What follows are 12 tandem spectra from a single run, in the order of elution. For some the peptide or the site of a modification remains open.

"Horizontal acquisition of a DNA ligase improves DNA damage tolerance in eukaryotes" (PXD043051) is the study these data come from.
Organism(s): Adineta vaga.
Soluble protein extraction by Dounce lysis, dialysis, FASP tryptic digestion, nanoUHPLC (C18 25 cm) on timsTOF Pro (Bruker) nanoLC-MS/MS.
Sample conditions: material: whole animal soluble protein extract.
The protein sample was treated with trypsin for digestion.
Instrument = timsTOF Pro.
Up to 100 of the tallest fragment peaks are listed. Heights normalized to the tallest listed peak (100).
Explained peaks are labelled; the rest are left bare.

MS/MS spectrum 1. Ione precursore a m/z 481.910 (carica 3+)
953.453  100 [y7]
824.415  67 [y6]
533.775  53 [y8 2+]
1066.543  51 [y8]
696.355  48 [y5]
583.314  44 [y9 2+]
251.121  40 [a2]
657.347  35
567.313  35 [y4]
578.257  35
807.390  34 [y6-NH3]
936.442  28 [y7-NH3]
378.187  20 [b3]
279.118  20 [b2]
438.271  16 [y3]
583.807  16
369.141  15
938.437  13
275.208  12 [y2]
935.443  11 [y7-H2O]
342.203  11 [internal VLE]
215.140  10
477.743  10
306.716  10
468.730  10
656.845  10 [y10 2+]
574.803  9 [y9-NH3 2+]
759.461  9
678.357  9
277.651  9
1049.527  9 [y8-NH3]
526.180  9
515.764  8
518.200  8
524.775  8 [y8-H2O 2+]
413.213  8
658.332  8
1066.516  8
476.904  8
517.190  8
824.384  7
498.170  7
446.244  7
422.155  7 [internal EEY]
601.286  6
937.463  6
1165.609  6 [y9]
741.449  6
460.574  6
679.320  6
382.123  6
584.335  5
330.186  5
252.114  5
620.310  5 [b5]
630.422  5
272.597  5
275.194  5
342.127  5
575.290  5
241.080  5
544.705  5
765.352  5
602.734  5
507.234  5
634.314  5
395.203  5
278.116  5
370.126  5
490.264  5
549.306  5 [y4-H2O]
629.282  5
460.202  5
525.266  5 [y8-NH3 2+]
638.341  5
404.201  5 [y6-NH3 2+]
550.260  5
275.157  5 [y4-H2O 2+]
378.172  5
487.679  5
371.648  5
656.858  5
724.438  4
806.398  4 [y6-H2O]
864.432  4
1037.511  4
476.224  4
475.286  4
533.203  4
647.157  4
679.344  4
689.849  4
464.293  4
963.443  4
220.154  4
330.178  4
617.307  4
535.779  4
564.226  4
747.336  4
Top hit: MFVLEQEEYKK (confidence 0.99)
PTMs: none | Chemical formula: C66H102N14O20S | Observed mass: 1442.708 Da | Order not fixed by the main ion series: none

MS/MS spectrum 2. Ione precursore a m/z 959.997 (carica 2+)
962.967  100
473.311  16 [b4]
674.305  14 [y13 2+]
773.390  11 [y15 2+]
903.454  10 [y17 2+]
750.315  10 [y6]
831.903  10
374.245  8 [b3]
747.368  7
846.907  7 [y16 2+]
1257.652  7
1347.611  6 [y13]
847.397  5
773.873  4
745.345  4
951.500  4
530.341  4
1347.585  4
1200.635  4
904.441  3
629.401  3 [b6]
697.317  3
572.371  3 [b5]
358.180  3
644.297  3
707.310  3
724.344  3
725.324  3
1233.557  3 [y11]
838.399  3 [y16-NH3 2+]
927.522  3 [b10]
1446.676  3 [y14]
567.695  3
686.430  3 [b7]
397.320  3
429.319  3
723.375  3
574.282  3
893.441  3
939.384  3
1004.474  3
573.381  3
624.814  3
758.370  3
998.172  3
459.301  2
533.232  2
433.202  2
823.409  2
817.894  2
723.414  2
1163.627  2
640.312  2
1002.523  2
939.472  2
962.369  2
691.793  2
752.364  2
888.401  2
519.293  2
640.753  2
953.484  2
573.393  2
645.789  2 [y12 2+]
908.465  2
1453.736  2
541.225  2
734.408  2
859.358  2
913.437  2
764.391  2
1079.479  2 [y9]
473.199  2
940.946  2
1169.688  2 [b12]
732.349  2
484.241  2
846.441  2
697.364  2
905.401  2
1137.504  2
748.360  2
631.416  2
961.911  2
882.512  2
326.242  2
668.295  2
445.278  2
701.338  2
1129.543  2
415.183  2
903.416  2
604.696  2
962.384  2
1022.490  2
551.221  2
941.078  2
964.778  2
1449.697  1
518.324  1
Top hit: IIFVVGGPGSGK(cam)GTQC(cam)ER (confidence 0.70); else something else (confidence 0.30)
Observed mass: 1917.979 Da

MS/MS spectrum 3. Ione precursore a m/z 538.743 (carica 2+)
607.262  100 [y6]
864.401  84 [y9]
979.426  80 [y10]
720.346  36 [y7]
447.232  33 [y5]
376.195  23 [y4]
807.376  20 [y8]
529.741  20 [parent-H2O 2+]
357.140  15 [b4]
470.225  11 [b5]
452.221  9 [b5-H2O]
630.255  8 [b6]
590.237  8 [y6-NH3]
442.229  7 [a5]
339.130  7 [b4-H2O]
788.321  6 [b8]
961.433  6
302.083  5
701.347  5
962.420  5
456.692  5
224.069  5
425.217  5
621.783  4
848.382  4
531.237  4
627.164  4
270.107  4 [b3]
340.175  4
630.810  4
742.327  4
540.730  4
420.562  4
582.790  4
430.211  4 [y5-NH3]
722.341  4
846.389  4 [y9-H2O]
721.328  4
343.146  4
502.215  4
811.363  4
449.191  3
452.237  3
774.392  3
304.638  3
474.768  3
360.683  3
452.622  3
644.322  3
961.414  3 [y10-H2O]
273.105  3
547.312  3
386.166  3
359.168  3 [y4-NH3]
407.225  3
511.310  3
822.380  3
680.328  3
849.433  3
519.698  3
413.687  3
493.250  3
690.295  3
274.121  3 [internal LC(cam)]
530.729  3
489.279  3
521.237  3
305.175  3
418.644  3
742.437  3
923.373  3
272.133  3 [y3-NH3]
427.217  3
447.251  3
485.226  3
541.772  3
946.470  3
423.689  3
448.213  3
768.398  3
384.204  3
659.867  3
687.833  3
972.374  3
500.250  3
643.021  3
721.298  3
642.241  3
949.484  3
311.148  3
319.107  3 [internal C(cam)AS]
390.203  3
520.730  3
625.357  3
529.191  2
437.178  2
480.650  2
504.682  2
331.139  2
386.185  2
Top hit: PDGSLC(cam)ASGGR (confidence 0.99)
PTMs: carbamidomethylation on C6 | Chemical formula: C41H69N15O17S | Observed mass: 1075.471 Da | Order not fixed by the main ion series: G9-R11

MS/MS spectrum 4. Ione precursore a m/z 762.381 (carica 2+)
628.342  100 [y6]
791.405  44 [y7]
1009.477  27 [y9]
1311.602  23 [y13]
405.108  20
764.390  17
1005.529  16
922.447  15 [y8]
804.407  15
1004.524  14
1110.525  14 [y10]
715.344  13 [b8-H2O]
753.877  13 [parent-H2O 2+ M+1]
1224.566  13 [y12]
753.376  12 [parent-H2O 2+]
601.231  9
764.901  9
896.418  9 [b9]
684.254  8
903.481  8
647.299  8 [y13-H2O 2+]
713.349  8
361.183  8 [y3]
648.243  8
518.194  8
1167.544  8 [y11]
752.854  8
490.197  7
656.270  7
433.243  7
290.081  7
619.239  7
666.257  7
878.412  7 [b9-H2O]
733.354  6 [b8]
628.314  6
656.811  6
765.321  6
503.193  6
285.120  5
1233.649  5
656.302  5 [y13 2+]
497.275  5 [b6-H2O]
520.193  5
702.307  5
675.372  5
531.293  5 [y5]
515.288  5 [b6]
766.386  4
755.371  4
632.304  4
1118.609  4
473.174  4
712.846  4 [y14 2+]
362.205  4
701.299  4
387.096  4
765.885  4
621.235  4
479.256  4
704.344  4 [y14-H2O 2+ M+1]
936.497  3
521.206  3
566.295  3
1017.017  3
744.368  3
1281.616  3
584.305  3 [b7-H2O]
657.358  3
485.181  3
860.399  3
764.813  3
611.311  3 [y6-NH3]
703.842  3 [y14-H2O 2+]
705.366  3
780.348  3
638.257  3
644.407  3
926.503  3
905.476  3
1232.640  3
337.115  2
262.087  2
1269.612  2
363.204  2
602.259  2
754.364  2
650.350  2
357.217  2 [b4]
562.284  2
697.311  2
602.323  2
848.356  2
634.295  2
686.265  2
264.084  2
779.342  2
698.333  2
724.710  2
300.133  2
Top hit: VLSGGTSMYPGIADR (confidence 0.99)
PTMs: none | Chemical formula: C65H106N18O22S | Observed mass: 1522.747 Da | Order not fixed by the main ion series: G11-I12, A13-R15

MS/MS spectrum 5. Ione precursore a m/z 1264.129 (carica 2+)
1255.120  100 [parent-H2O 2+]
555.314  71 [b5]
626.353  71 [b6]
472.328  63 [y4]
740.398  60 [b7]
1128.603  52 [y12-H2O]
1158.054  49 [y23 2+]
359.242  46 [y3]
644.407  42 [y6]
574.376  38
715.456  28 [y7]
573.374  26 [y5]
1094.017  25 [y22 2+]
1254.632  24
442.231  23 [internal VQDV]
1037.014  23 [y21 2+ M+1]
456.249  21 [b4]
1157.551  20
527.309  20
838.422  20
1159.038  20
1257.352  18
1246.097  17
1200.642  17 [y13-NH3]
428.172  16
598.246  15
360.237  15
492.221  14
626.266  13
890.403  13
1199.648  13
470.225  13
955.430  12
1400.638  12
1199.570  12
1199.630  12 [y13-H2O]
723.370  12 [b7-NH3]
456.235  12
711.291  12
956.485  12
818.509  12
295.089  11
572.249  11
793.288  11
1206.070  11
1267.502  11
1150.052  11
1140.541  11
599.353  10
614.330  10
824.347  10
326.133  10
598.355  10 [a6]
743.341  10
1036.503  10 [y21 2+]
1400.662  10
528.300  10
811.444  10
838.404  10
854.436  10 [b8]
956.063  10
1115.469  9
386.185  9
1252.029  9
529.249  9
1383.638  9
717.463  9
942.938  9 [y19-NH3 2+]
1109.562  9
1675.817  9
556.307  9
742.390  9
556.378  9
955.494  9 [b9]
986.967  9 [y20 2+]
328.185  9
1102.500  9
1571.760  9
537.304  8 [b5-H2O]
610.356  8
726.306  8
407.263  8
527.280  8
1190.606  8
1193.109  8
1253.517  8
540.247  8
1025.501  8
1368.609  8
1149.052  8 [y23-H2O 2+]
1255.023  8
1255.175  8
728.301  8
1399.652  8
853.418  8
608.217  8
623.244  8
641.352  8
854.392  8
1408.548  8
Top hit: LVQDVANNTN(-nh3)EEAGDGTTAATILAR (confidence 0.25); else something else (confidence 0.75)
Observed mass: 2526.243 Da

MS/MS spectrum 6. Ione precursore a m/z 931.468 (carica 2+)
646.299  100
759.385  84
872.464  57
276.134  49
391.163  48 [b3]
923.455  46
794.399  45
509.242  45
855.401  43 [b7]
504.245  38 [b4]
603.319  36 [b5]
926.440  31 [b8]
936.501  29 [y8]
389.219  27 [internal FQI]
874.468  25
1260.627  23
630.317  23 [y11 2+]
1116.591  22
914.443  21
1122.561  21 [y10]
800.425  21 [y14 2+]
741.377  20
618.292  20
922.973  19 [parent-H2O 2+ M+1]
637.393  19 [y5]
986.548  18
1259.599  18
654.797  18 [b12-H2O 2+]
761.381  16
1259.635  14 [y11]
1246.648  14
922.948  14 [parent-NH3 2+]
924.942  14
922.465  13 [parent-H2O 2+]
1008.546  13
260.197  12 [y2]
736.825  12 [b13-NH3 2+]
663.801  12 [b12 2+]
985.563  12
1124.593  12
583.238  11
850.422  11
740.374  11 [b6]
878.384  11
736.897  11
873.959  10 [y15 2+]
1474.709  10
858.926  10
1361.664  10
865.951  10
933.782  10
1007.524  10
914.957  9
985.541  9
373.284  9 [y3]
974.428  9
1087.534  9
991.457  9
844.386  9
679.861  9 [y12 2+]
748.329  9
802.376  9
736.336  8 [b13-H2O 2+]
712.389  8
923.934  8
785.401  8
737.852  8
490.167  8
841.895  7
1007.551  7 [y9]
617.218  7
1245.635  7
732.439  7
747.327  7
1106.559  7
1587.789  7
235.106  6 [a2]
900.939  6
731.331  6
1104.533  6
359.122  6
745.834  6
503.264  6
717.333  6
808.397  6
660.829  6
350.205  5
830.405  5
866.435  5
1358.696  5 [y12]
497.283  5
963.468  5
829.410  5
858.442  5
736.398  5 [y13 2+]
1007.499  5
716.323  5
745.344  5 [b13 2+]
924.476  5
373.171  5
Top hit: DFQIVHDAPSDTYILK (confidence 0.75); else something else (confidence 0.25)
Observed mass: 1860.921 Da

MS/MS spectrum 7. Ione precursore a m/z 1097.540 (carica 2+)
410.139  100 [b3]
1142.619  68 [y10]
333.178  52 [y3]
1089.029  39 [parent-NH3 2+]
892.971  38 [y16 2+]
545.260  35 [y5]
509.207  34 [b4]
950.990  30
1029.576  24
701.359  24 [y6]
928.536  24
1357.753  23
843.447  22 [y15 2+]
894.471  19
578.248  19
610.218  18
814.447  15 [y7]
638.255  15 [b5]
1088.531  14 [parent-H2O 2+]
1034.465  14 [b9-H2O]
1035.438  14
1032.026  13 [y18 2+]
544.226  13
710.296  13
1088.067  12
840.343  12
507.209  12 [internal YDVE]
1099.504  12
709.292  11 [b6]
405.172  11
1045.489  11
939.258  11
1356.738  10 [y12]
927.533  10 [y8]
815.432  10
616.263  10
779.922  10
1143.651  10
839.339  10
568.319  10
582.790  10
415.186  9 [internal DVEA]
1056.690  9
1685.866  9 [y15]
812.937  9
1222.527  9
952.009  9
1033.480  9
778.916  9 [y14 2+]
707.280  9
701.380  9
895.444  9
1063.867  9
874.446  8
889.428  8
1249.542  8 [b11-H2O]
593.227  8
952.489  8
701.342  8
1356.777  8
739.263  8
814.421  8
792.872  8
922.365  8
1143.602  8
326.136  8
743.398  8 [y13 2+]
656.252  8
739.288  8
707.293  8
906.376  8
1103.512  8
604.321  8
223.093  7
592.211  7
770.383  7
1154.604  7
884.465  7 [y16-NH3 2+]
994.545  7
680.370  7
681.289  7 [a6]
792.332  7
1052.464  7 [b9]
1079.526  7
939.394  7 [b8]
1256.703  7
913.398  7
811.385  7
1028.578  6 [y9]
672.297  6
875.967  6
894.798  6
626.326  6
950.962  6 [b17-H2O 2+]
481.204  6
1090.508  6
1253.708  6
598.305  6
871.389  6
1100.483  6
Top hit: MYDVEAETINTLIRPDGEK (confidence 0.75); else something else (confidence 0.25)
Observed mass: 2193.065 Da

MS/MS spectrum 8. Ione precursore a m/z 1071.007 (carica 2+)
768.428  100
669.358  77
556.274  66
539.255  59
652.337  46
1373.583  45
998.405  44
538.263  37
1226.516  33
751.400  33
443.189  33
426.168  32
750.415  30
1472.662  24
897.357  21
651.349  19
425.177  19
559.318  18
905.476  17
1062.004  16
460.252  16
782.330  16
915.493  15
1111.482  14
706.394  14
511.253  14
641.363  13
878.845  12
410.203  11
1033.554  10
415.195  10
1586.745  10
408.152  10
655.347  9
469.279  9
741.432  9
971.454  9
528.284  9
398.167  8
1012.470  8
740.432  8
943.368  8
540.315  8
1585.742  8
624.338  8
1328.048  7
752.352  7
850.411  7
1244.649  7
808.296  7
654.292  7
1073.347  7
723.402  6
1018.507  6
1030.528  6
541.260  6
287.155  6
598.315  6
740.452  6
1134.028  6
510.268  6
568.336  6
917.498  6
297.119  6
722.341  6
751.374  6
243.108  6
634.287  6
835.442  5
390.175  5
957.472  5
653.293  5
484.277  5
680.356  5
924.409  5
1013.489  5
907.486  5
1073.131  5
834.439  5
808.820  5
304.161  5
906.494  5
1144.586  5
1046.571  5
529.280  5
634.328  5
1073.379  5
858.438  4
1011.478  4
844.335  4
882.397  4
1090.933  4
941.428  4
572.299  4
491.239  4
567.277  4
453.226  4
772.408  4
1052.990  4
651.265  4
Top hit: no peptide assigned
Observed mass: 2139.999 Da

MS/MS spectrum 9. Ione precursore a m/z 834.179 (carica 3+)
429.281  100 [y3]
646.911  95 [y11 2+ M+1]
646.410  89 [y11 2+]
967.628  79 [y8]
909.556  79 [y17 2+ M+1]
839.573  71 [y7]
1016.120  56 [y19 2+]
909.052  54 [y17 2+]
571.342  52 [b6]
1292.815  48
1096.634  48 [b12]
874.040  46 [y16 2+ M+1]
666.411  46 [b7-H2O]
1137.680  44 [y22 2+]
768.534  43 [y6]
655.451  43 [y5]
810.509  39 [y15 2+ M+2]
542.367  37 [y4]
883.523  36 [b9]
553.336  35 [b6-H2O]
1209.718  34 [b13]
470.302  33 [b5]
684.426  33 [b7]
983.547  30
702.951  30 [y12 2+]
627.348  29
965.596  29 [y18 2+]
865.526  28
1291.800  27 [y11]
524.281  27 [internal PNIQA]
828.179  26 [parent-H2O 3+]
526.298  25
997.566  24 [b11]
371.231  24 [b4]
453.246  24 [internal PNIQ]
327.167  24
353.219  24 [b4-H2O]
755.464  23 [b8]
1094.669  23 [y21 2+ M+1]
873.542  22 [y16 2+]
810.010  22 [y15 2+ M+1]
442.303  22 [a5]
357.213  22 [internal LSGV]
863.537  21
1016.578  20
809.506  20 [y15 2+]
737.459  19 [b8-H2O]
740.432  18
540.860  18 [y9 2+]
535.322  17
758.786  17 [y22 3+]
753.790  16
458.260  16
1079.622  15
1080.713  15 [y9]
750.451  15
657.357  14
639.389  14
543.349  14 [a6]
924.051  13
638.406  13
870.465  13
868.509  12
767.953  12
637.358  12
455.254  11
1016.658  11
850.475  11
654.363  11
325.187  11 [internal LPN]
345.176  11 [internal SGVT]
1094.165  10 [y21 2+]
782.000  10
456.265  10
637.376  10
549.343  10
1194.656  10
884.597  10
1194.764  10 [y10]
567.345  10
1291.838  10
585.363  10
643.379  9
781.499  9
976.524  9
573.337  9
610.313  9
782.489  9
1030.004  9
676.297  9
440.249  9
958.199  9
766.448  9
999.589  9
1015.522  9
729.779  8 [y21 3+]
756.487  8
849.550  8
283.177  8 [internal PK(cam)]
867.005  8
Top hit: LLSGVTIAQGGVLPNIQAILLPK(cam)K (confidence 0.65); else LLSGVTIAQGGVLPNIQAILLPKK(cam) (confidence 0.05); else something else (confidence 0.30)
Observed mass: 2499.515 Da

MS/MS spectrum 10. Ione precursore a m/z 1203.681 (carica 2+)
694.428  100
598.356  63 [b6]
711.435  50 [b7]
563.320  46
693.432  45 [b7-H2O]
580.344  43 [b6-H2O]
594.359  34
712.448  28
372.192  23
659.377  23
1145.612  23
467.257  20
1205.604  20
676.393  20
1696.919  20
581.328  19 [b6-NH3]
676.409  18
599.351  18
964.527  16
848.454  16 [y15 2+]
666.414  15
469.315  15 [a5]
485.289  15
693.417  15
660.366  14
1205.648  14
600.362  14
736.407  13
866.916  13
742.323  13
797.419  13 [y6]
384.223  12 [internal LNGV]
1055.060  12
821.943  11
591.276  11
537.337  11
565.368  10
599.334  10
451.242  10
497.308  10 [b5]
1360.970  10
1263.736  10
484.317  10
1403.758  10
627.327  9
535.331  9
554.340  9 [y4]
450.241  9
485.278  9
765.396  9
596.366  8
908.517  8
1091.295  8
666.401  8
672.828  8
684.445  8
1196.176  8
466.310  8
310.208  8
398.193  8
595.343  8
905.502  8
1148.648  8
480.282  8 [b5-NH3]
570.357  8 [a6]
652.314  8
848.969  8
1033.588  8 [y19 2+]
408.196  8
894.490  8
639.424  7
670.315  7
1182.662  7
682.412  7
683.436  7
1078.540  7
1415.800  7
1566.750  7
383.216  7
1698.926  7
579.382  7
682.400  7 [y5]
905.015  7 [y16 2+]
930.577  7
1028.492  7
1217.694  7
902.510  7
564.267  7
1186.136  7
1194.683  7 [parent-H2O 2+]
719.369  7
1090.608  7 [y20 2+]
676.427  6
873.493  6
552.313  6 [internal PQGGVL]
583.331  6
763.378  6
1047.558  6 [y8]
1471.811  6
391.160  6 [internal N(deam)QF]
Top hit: LLNGVTIPQGGVLPHIN(deam)QFLFK (confidence 0.25); else LLNGVTIPQGGVLPHINQ(deam)FLFK (confidence 0.05); else something else (confidence 0.70)
Observed mass: 2405.347 Da

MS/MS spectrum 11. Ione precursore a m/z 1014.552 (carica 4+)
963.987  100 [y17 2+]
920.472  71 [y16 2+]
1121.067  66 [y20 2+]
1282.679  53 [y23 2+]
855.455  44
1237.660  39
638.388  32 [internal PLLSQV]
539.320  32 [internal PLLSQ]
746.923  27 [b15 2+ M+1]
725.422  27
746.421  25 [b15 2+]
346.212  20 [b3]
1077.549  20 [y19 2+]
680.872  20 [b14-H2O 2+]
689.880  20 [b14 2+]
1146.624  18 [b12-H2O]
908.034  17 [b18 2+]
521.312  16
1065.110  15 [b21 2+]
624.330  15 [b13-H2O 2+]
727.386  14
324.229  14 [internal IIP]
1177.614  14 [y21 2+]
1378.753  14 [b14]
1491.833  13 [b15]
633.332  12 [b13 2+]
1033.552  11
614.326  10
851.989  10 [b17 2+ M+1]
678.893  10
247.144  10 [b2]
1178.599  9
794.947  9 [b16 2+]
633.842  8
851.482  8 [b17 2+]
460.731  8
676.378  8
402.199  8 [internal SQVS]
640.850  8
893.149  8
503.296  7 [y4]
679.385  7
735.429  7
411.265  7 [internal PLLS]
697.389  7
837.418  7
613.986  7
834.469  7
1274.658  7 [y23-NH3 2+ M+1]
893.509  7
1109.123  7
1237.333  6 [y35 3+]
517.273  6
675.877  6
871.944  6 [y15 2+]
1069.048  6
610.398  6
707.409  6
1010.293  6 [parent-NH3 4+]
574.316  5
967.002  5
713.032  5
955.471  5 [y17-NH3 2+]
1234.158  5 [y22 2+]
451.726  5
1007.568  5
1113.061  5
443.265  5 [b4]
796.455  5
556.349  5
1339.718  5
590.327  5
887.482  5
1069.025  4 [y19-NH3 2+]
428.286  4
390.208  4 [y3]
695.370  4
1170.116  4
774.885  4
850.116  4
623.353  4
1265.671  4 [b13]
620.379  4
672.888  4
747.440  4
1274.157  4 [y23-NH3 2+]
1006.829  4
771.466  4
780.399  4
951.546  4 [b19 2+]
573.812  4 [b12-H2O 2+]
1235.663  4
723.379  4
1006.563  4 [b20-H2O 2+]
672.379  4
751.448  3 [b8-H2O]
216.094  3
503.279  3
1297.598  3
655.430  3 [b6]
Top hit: VFVPVIGGHSGNTIIPLLSQVSPPVSFSQQELTTLTNR and a sodium ion in place of a proton (+21.982 Da), position not fixed by the fragments (confidence 0.40); else something else (confidence 0.60)
Observed mass: 4054.179 Da

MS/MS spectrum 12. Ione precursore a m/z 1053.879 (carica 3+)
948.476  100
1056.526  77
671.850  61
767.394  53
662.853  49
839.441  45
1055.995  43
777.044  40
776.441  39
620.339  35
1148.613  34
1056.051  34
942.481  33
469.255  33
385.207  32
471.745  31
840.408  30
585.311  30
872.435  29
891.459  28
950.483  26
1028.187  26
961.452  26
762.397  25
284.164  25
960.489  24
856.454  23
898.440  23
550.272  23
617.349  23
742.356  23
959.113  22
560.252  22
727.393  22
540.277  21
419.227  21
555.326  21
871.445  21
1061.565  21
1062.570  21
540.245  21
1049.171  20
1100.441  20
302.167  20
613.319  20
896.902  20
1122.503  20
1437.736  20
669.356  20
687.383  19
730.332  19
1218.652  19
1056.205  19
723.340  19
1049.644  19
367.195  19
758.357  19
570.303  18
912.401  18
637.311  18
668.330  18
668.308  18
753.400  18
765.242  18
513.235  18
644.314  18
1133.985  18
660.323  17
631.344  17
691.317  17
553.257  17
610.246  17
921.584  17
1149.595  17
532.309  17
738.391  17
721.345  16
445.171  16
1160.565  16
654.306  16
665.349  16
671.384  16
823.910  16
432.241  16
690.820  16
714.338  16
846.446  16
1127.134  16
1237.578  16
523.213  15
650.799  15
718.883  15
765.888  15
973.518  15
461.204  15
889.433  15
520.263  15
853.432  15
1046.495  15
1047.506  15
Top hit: unidentified
Observed mass: 3158.615 Da